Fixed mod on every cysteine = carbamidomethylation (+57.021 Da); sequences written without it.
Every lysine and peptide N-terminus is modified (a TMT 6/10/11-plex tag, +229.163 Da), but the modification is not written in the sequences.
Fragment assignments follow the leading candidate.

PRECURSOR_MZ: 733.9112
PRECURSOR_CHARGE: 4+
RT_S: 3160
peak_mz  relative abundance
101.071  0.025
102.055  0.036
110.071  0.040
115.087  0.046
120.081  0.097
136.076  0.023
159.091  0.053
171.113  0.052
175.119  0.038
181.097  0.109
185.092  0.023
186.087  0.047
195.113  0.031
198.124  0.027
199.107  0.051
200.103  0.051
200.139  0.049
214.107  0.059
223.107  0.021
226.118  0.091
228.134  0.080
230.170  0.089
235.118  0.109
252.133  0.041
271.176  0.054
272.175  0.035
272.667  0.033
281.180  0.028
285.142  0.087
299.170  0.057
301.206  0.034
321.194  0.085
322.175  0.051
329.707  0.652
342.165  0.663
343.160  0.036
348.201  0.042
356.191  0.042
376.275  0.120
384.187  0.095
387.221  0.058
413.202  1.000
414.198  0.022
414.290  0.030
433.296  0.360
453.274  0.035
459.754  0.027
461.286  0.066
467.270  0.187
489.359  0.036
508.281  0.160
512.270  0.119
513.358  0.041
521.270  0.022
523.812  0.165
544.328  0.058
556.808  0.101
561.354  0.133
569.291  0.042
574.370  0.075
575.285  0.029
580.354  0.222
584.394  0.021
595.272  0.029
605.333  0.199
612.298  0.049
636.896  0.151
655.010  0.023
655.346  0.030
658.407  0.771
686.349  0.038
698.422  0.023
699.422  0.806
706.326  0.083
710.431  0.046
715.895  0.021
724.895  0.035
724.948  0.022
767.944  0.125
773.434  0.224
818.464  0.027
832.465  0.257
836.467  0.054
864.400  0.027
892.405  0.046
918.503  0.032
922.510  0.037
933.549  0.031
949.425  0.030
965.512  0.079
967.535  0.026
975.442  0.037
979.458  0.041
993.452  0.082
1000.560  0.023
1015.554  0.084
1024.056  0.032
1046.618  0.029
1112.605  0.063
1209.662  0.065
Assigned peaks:
376.275 y1 +K
433.296 y2 +G
561.354 y3 +Q
281.180 y3^2
658.407 y4 +P
329.707 y4^2
773.434 y5 +D
387.221 y5^2
1000.560 y7 +NI
301.206 b1 +A
414.290 b2 +L
513.358 b3 +V
584.394 b4 +A
699.422 b5 +D
467.270 b7^2 +PH
1046.618 b8 +I
523.812 b8^2
580.354 b9^2 +L
636.896 b10^2 +I
710.431 b11^2 +F
767.944 b12^2 +D
832.465 b13^2 +E
1024.056 b17^2
544.328 y3-NH3
272.667 y3-NH3^2
321.194 y4-NH3^2
922.510 b15-H2O^2
171.113 internal VA
181.097 internal PT-H2O
186.087 internal AN
198.124 internal PQ-CO
199.107 internal PT
200.139 internal NI-CO
226.118 internal PQ
228.134 internal NI
235.118 internal PH
299.170 internal ANI
343.160 internal NID
348.201 internal PHI
384.187 internal PTAN
414.198 internal ANID
461.286 internal PHIL
574.370 internal PHILI
612.298 internal PTANID
101.071 imm. Q
102.055 imm. E
110.071 imm. H
120.081 imm. F
230.170 cleaved tag
Candidates, best first:
- ALVADPHILIFDEPTANIDPQGK	99%
Error: +1.5 ppm
Source protein: Metal ABC transporter ATP-binding protein (DQK91_17455, A0A6P1ZFS0)
Species: Oceanidesulfovibrio marinus
Apparently also in the isolation window: SEEMWTPPPPVLEFSAR (3+, m/z 734.71): y1 175.119, b3 575.285, b4 706.326, b5 892.405, y8 918.503, b6 993.452, y9 1015.554, y10 1112.605, y11 1209.662

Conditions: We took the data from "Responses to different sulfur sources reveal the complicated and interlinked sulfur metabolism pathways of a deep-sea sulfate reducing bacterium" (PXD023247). The sample material stems from Oceanidesulfovibrio marinus. Conditions of this sample: run type: fraction series; strain: CS1; material: cells. The sample was digested using trypsin. Instrument: Q Exactive Plus; fragmentation: HCD.